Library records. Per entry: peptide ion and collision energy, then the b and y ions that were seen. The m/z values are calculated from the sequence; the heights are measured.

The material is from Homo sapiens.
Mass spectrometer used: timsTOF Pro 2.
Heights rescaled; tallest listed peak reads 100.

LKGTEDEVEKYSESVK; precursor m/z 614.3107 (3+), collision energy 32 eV
387.187=32 "b7(2+)",
462.256=100 "y4",
534.782=60 "y9(2+)",
549.288=46 "y5",
599.304=37 "y10(2+)",
644.325=40 "b6",
656.817=22 "y11(2+)",
712.351=38 "y6",
754.859=10 "b13(2+)",
800.373=91 "y14(2+)",
840.446=23 "y7",
864.420=28 "y15(2+)",
969.489=32 "y8",
1068.557=23 "y9",
1197.600=12 "y10"

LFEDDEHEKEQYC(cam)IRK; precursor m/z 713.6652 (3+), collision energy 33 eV
576.329=36 "y4",
636.773=15 "b10(2+)",
739.392=31 "y5",
817.883=49 "y12(2+)",
875.397=28 "y13(2+)",
939.918=100 "y14(2+)",
996.493=14 "y7",
1013.452=62 "y15(2+)",
1124.588=59 "y8",
1253.631=64 "y9"

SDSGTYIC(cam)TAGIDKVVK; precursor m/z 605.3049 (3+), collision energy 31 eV
203.066=57 "b2",
290.098=27 "b3",
345.250=35 "y3",
351.231=77 "y6(2+)",
473.345=20 "y4",
545.800=100 "y10(2+)",
588.372=10 "y5",
602.342=92 "y11(2+)",
611.231=45 "b6",
683.874=81 "y12(2+)",
724.315=56 "b7",
758.477=68 "y7",
762.908=36 "y14(2+)",
806.424=68 "y15(2+)",
829.514=11 "y8",
930.562=64 "y9",
1090.593=24 "y10",
1203.677=30 "y11"

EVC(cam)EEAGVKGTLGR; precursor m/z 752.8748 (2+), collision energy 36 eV
389.149=13 "b3",
503.294=36 "y5",
631.389=27 "y6",
647.234=63 "b5",
718.271=14 "b6",
787.478=100 "y8",
858.516=31 "y9",
987.558=34 "y10",
1116.601=12 "y11",
1276.631=43 "y12"

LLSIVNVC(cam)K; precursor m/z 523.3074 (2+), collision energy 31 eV
307.143=81 "y2",
314.207=20 "b3",
406.212=100 "y3",
520.255=72 "y4",
619.323=54 "y5",
732.407=36 "y6",
819.439=70 "y7",
932.523=19 "y8"

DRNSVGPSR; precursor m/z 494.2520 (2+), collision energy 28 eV
416.225=100 "y4",
473.210=18 "b4",
515.294=9 "y5",
602.326=56 "y6",
629.300=60 "b6",
716.369=35 "y7",
813.385=9 "b8"

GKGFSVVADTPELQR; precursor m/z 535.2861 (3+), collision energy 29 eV
303.178=22 "y2",
321.682=30 "y5(2+)",
372.206=16 "y6(2+)",
416.262=6 "y3",
477.246=23 "b5",
481.751=30 "b10(2+)",
530.277=7 "b11(2+)",
545.304=33 "y4",
564.306=23 "y10(2+)",
576.314=21 "b6",
642.357=100 "y5",
743.405=29 "y6",
746.420=27 "b8",
858.432=27 "y7",
861.446=32 "b9",
929.469=12 "y8",
962.494=11 "b10"